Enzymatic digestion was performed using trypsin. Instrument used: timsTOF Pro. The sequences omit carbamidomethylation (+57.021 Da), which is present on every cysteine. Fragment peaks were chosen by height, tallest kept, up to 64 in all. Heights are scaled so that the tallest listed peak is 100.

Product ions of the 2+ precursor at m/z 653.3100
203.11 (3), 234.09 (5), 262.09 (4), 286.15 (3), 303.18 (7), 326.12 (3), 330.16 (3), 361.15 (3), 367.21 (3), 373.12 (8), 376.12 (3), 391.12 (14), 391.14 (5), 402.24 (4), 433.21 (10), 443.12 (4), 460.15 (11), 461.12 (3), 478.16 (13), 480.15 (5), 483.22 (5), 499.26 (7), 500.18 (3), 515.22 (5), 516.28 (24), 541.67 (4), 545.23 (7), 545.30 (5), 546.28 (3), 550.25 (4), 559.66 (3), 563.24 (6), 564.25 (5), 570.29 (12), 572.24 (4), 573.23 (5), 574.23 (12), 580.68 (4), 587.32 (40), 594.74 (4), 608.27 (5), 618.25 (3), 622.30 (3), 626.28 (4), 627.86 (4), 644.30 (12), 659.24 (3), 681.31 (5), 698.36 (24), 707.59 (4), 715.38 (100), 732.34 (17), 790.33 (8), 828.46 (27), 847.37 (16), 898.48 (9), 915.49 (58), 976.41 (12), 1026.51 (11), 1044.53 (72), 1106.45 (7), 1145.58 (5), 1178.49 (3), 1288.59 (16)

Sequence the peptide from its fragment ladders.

Precursor m/z 653.3100, charge 2+, neutral mass 1304.605 Da.

Reading from the C-terminal end, the y series starts at water plus a proton (19.018):
y2 303.18: +284.16 = tentatively Q + R, order unknown
y3 402.24: +99.06 = V
y4 516.28: +114.04 = N
y5 587.32: +71.04 = A
y6 715.38: +128.06 = Q
y7 828.46: +113.08 = L/I
y8 915.49: +87.03 = S
y9 1044.53: +129.04 = E
y10 1145.58: +101.05 = T
Final y -> MH+: 160.03 = C(+57.02)

b series from the N-terminal end, starting value H+ (1.007):
b2 262.09: +261.08 = tentatively C(+57.02) + T, or M(+15.99) + N, order unknown
b3 391.12: +129.03 = E
b4 478.16: +87.04 = S
b? 790.33: +312.17 = an open gap

That gives CTESLQANV[284.16 Da]; these steps do not settle the rest. L stands for leucine or isoleucine, which have the same mass.

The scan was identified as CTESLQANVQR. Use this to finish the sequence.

- QR: calculated 284.160, observed 284.16
Whole peptide: calculated 1304.614 Da, measured 1304.605.

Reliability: confident, 99%
Fragment matches:
a2	234.09
b2	262.09
y2-NH3	286.15
y2	303.18
int ESL	330.16
b3-H2O	373.12
b3	391.12
y3	402.24
b4-H2O	460.15
b4	478.16
y4-NH3	499.26
y4	516.28
y5-NH3	570.29
b5-H2O	573.23
y5	587.32
precursor-H2O^2	644.30
y6-NH3	698.36
y6	715.38
b7	790.33
y7	828.46
y8-NH3	898.48
y8	915.49
y9-H2O	1026.51
y9	1044.53
y10	1145.58